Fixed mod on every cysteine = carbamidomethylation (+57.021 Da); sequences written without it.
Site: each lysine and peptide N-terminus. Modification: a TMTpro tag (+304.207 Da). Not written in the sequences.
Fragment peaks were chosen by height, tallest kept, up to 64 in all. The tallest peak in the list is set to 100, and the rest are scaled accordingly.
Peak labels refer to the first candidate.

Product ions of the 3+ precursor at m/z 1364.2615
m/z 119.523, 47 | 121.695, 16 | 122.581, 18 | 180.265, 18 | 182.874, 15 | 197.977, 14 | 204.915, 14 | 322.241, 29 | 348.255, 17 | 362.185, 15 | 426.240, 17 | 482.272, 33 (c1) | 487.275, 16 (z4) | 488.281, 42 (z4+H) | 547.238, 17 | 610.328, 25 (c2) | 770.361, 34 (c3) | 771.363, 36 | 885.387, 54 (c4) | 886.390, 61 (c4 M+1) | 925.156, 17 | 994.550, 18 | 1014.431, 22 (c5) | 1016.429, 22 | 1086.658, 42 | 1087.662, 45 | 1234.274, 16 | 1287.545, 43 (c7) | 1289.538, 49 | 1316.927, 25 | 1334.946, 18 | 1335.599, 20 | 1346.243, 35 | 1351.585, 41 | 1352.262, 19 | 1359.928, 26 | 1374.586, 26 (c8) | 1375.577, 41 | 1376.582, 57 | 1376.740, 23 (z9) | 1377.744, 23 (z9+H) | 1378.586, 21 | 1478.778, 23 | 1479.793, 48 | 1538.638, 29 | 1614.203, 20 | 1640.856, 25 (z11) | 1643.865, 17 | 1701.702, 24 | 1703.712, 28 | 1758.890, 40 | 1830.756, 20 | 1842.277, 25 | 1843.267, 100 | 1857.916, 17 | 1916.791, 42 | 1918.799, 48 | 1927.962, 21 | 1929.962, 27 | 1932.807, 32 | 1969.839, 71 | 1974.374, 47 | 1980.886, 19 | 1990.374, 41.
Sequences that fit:
* CQCDELCSYYQSCCTDYTAECKPQVTR | 90%
Mods: only the fixed ones | Chemical formula: C155[13C]14H262N42[15N]4O59S6 | Calculated mass: 4089.7591 Da | Share of listed intensity explained: 22% | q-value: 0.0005 | Protein match: Vitronectin (VTN, P04004) | Protein positions: 38-64 | Taxon: Homo sapiens | Precursor neutral mass: 4089.763 Da | Order taken from the database: L6-C7, Y9-D16, Y17-T18, A19-P23, Q24-R27

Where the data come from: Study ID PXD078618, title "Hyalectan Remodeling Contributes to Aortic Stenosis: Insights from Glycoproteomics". Material from Homo sapiens was analysed. Guanidine HCl extracts of valve leaflets; reduction, alkylation, trypsin/LysC digestion, C18 cleanup, TMTpro 16plex labelling, HILIC-Z glycopeptide enrichment into 16 fractions; nanoLC C18 on Orbitrap Ascend with HCD-alt-EThcD. Sample details: material: aortic valve leaflet; extract: guanidine HCl extract, glycopeptide enriched (HILIC-Z); multiplexed groups: control valve, noncalcified and calcified regions of diseased valve, pooled reference. Digested with trypsin. The spectra come from Orbitrap Ascend, and fragmentation was by EThcD.